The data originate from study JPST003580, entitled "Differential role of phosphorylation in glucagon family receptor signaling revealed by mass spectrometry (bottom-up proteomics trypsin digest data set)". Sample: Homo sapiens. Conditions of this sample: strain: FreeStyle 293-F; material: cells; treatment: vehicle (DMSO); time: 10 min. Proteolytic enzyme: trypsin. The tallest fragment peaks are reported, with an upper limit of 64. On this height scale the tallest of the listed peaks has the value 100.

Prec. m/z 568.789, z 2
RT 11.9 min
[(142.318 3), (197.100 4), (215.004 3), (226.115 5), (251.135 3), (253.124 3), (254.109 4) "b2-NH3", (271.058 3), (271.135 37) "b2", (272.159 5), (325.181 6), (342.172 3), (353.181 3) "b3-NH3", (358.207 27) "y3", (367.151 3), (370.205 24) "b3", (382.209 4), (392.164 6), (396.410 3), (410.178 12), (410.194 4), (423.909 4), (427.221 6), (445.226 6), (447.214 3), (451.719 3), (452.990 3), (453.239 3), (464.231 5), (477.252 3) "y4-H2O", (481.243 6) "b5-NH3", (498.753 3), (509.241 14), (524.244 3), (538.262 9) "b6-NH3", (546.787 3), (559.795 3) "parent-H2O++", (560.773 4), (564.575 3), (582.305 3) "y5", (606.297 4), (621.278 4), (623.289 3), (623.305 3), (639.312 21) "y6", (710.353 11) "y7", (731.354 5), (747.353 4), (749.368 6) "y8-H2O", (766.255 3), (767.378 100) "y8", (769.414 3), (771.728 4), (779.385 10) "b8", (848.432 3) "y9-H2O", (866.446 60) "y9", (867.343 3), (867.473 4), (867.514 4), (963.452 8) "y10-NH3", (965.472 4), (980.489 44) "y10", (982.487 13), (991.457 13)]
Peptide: [Carbamidomethyl]-VNVGAGSHPNK (65%)
Neutral mass: 1135.563 Da